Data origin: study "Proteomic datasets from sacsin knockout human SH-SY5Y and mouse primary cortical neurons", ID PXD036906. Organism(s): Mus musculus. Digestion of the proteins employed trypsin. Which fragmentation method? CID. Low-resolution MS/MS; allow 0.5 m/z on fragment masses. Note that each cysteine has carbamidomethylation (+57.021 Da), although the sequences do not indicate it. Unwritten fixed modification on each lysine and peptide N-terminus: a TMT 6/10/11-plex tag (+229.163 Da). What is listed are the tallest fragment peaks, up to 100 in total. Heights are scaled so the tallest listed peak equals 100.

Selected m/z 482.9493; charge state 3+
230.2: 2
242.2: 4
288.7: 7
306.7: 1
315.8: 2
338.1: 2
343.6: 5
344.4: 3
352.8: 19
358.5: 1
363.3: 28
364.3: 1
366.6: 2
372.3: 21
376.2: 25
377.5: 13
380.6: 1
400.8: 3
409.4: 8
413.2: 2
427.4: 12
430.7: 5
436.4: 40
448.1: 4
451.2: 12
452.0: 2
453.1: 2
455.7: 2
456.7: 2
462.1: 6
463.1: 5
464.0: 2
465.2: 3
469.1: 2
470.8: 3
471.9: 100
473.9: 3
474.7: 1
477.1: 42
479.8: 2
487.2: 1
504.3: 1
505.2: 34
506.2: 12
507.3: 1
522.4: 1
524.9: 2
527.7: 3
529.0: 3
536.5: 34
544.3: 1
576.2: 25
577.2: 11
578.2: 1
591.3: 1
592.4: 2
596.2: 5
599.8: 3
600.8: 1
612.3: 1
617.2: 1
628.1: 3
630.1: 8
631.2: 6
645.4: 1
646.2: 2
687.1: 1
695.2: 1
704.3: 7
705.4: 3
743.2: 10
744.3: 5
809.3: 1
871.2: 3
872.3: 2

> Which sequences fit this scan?
NNATLQAEK 99%

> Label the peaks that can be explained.
376.2 y1 | 505.2 y2 | 576.2 y3 | 704.3 y4 | 352.8 y4^2+ | 630.1 b4 | 743.2 b5 | 372.3 b5^2+ | 436.4 b6^2+ | 471.9 b7^2+ | 536.5 b8^2+ | 363.3 b5-H2O^2+ | 427.4 b6-H2O^2+ | 451.2 y6-NH3^2+ or y6-H2O^2+ | 477.1 parent-H2O^3+ | 506.2 y2 13C | 577.2 y3 13C | 705.4 y4 13C | 744.3 b5 13C

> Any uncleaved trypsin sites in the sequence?
Zero.

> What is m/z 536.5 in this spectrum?
For m/z 536.5, the assignment is b8^2+: the first 8 residues (NNATLQAE), charge 2+.